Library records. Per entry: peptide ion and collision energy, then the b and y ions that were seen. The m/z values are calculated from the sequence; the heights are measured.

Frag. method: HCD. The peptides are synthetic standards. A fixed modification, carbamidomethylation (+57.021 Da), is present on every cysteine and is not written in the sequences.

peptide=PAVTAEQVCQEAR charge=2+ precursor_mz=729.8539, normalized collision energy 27
- mz 169.097 abund 100 <b2>
- mz 175.119 abund 37 <y1>
- mz 246.156 abund 13 <y2>
- mz 268.166 abund 50 <b3>
- mz 369.213 abund 19 <b4>
- mz 440.250 abund 11 <b5>
- mz 569.293 abund 11 <b6>
- mz 645.809 abund 10 <y11(2+)>
- mz 663.288 abund 39 <y5>
- mz 681.328 abund 12 <y12(2+)>
- mz 697.352 abund 34 <b7>
- mz 762.356 abund 28 <y6>
- mz 796.420 abund 16 <b8>
- mz 890.415 abund 40 <y7>
- mz 956.451 abund 13 <b9>
- mz 1019.457 abund 31 <y8>
- mz 1090.495 abund 38 <y9>
- mz 1191.542 abund 54 <y10>
- mz 1290.611 abund 13 <y11>
- mz 1361.648 abund 17 <y12>

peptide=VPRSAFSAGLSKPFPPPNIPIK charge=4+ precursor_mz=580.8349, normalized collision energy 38
- mz 147.113 abund 44 <y1>
- mz 197.128 abund 7 <b2>
- mz 260.197 abund 11 <y2>
- mz 329.687 abund 4 <b6(2+)>
- mz 341.218 abund 3 <y6(2+)>
- mz 353.230 abund 5 <b3>
- mz 357.250 abund 100 <y3>
- mz 389.745 abund 20 <y7(2+)>
- mz 408.722 abund 3 <b8(2+)>
- mz 437.233 abund 3 <b9(2+)>
- mz 438.271 abund 48 <y8(2+)>
- mz 440.262 abund 5 <b4>
- mz 470.334 abund 10 <y4>
- mz 511.299 abund 37 <b5>
- mz 537.291 abund 3 <b11(2+)>
- mz 584.377 abund 6 <y5>
- mz 601.338 abund 6 <b12(2+)>
- mz 624.379 abund 3 <y11(2+)>
- mz 649.864 abund 11 <b13(2+)>
- mz 658.367 abund 41 <b6>
- mz 681.429 abund 66 <y6>
- mz 723.399 abund 20 <b14(2+)>
- mz 745.399 abund 31 <b7>
- mz 752.948 abund 7 <y14(2+)>
- mz 778.482 abund 87 <y7>
- mz 816.436 abund 11 <b8>
- mz 873.458 abund 25 <b9>
- mz 875.535 abund 81 <y8>
- mz 986.542 abund 15 <b10>
- mz 1022.603 abund 6 <y9>
- mz 1073.574 abund 11 <b11>
- mz 1119.656 abund 36 <y10>

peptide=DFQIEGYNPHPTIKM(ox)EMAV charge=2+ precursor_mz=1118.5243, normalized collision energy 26
- mz 263.103 abund 16 <b2>
- mz 391.161 abund 100 <b3>
- mz 504.245 abund 56 <b4>
- mz 633.288 abund 28 <b5>
- mz 690.309 abund 22 <b6>
- mz 724.337 abund 18 <y6>
- mz 802.384 abund 17 <y14(2+)>
- mz 853.373 abund 28 <b7>
- mz 923.447 abund 34 <y16(2+)>
- mz 958.946 abund 35 <b16(2+)>
- mz 1024.466 abund 49 <b17(2+)>
- mz 1035.521 abund 65 <y9>
- mz 1059.985 abund 57 <b18(2+)>
- mz 1201.527 abund 51 <b10>
- mz 1269.633 abund 37 <y11>
- mz 1383.676 abund 21 <y12>

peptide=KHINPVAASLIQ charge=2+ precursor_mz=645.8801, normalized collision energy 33
- mz 147.076 abund 100 <y1>
- mz 260.160 abund 21 <y2>
- mz 266.161 abund 2 <b2>
- mz 379.245 abund 3 <b3>
- mz 380.727 abund 1 <b7(2+)>
- mz 416.245 abund 3 <b8(2+)>
- mz 459.761 abund 7 <b9(2+)>
- mz 493.288 abund 4 <b4>
- mz 516.303 abund 3 <b10(2+)>
- mz 572.846 abund 1 <b11(2+)>
- mz 689.409 abund 3 <b6>
- mz 760.446 abund 2 <b7>
- mz 831.484 abund 5 <b8>
- mz 918.516 abund 11 <b9>
- mz 1031.600 abund 15 <b10>
- mz 1144.684 abund 9 <b11>

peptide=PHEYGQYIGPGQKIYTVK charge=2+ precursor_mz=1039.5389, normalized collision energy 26
- mz 235.119 abund 77 <b2>
- mz 347.229 abund 13 <y3>
- mz 364.162 abund 45 <b3>
- mz 510.292 abund 26 <y4>
- mz 623.376 abund 10 <y5>
- mz 712.305 abund 26 <b6>
- mz 875.368 abund 19 <b7>
- mz 922.483 abund 9 <y16(2+)>
- mz 966.486 abund 14 <b17(2+)>
- mz 988.452 abund 60 <b8>
- mz 1033.604 abund 24 <y9>
- mz 1045.474 abund 26 <b9>
- mz 1090.625 abund 100 <y10>
- mz 1203.710 abund 19 <y11>
- mz 1366.773 abund 20 <y12>
- mz 1455.702 abund 10 <b13>

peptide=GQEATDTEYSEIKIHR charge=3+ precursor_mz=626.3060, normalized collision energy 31
- mz 175.119 abund 28 <y1>
- mz 186.087 abund 79 <b2>
- mz 312.178 abund 20 <y2>
- mz 315.130 abund 20 <b3>
- mz 386.167 abund 3 <b4>
- mz 425.262 abund 19 <y3>
- mz 523.293 abund 16 <y8(2+)>
- mz 553.357 abund 19 <y4>
- mz 587.814 abund 11 <y9(2+)>
- mz 638.338 abund 43 <y10(2+)>
- mz 666.441 abund 12 <y5>
- mz 695.852 abund 48 <y11(2+)>
- mz 746.376 abund 81 <y12(2+)>
- mz 781.894 abund 82 <y13(2+)>
- mz 846.415 abund 100 <y14(2+)>
- mz 882.516 abund 27 <y7>
- mz 1045.579 abund 21 <y8>
- mz 1174.621 abund 13 <y9>

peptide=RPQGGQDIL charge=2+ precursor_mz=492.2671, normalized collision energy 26
- mz 132.102 abund 17 <y1>
- mz 245.186 abund 5 <y2>
- mz 254.161 abund 7 <b2>
- mz 312.664 abund 3 <b6(2+)>
- mz 370.178 abund 41 <b7(2+)>
- mz 382.220 abund 3 <b3>
- mz 426.720 abund 16 <b8(2+)>
- mz 496.263 abund 2 <b5>
- mz 624.321 abund 8 <b6>
- mz 739.348 abund 100 <b7>
- mz 852.432 abund 33 <b8>

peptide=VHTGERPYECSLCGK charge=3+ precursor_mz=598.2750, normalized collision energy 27
- mz 147.113 abund 4 <y1>
- mz 204.134 abund 5 <y2>
- mz 237.135 abund 31 <b2>
- mz 338.182 abund 4 <b3>
- mz 364.165 abund 4 <y3>
- mz 470.735 abund 1 <b8(2+)>
- mz 477.249 abund 1 <y4>
- mz 524.246 abund 1 <b5>
- mz 557.239 abund 1 <y9(2+)>
- mz 564.281 abund 1 <y5>
- mz 615.272 abund 1 <b10(2+)>
- mz 635.289 abund 2 <y10(2+)>
- mz 658.788 abund 2 <b11(2+)>
- mz 680.347 abund 1 <b6>
- mz 699.811 abund 1 <y11(2+)>
- mz 715.330 abund 1 <b12(2+)>
- mz 728.321 abund 17 <y12(2+)>
- mz 778.845 abund 100 <y13(2+)>
- mz 795.345 abund 1 <b13(2+)>
- mz 823.856 abund 1 <b14(2+)>
- mz 847.375 abund 3 <y14(2+)>
- mz 853.354 abund 1 <y7>
- mz 1113.470 abund 1 <y9>

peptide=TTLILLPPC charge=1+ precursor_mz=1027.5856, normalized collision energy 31
- mz 276.101 abund 27 <y2>
- mz 316.187 abund 11 <b3>
- mz 373.154 abund 100 <y3>
- mz 429.271 abund 16 <b4>
- mz 542.355 abund 12 <b5>

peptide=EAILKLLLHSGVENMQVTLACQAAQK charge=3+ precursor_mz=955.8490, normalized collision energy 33
- mz 147.113 abund 20 <y1>
- mz 201.087 abund 57 <b2>
- mz 275.171 abund 13 <y2>
- mz 314.171 abund 65 <b3>
- mz 346.208 abund 25 <y3>
- mz 417.246 abund 26 <y4>
- mz 427.255 abund 17 <b4>
- mz 545.290 abund 13 <y10(2+)>
- mz 545.304 abund 13 <y5>
- mz 588.361 abund 14 <b11(2+)>
- mz 637.895 abund 14 <b12(2+)>
- mz 668.434 abund 14 <b6>
- mz 702.417 abund 16 <b13(2+)>
- mz 705.335 abund 42 <y6>
- mz 759.438 abund 30 <b14(2+)>
- mz 776.372 abund 67 <y7>
- mz 824.958 abund 23 <b15(2+)>
- mz 888.987 abund 27 <b16(2+)>
- mz 889.456 abund 67 <y8>
- mz 938.522 abund 19 <b17(2+)>
- mz 986.472 abund 13 <y18(2+)>
- mz 990.504 abund 100 <y9>
- mz 1089.572 abund 59 <y10>
- mz 1217.631 abund 26 <y11>
- mz 1220.146 abund 15 <y22(2+)>

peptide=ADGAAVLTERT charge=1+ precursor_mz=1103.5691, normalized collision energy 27
- mz 244.093 abund 1 <b3>
- mz 276.167 abund 10 <y2>
- mz 315.130 abund 1 <b4>
- mz 386.167 abund 3 <b5>
- mz 405.209 abund 1 <y3>
- mz 485.235 abund 4 <b6>
- mz 506.257 abund 1 <y4>
- mz 598.320 abund 3 <b7>
- mz 619.341 abund 1 <y5>
- mz 699.367 abund 1 <b8>
- mz 828.410 abund 1 <b9>
- mz 917.505 abund 100 <y9>
- mz 984.511 abund 9 <b10>

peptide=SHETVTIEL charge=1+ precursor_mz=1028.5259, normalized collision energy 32
- mz 225.098 abund 97 <b2>
- mz 354.141 abund 100 <b3>
- mz 455.188 abund 83 <b4>
- mz 554.257 abund 50 <b5>
- mz 655.305 abund 47 <b6>
- mz 768.389 abund 18 <b7>
- mz 897.431 abund 28 <b8>

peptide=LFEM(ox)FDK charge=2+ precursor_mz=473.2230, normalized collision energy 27
- mz 147.113 abund 6 <y1>
- mz 261.160 abund 25 <b2>
- mz 262.140 abund 4 <y2>
- mz 390.202 abund 2 <b3>
- mz 409.208 abund 8 <y3>
- mz 416.681 abund 15 <y6(2+)>
- mz 537.238 abund 1 <b4>
- mz 556.244 abund 14 <y4>
- mz 685.286 abund 100 <y5>
- mz 799.333 abund 1 <b6>
- mz 832.355 abund 81 <y6>